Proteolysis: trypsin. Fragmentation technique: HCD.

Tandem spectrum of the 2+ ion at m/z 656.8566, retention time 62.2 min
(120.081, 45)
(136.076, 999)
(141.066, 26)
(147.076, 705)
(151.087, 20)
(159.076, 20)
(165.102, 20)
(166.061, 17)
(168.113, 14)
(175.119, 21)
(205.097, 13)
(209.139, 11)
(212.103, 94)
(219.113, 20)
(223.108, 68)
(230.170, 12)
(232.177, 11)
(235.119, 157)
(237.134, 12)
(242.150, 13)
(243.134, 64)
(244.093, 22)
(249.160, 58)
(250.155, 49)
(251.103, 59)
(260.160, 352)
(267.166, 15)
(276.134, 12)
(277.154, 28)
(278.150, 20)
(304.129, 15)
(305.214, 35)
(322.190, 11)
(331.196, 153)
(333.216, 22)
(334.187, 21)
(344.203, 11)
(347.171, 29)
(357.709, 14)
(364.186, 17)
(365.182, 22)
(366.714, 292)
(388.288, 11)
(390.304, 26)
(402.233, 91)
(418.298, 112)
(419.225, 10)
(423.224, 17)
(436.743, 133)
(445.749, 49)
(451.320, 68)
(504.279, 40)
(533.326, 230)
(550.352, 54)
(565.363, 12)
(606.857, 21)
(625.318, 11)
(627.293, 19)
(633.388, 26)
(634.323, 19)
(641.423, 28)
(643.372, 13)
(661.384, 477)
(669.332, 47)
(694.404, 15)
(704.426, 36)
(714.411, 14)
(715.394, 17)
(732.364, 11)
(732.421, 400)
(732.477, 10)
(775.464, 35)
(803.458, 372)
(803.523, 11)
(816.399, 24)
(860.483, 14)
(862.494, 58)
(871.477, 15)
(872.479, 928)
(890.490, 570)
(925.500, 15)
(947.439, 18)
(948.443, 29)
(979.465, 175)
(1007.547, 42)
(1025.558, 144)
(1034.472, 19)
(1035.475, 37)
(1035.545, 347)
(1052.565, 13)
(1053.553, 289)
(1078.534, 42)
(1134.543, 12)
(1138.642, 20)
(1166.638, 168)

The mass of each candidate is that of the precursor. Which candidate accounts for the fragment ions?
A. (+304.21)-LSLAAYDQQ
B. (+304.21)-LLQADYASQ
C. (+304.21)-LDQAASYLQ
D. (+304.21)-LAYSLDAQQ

Chosen: C ((+304.21)-LDQAASYLQ). Count of matched b and y ions: 3 for A, 3 for B, 11 for C and 3 for D.

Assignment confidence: 99%
Interpreted peaks: 136.076 Y immonium; 872.479 b6-H2O+; 147.076 y1+; 890.490 b6+; 661.384 b3+; 732.421 b4+; 803.458 b5+; 260.160 y2+; 1035.545 b7-H2O+; 1053.553 b7+; 533.326 b2+; 1166.638 b8+; 1025.558 a7+; 418.298 b1+; 223.108 internal-SY-CO; 243.134 y2-NH3+; 251.103 internal-SY; 249.160 internal-YL-CO; 862.494 a6+; 704.426 a4+; 775.464 a5+; 305.214 whole tag; 277.154 internal-YL; 390.304 a1+; 141.066 internal-AS-H2O; 633.388 a3+; 244.093 internal-DQ; 159.076 internal-AS; 1138.642 a8+; 634.323 y6-H2O+; 715.394 b4-NH3+; 364.186 internal-SYL; 423.224 y3+; 714.411 b4-H2O+; 242.150 y2-H2O+; 643.372 b3-H2O+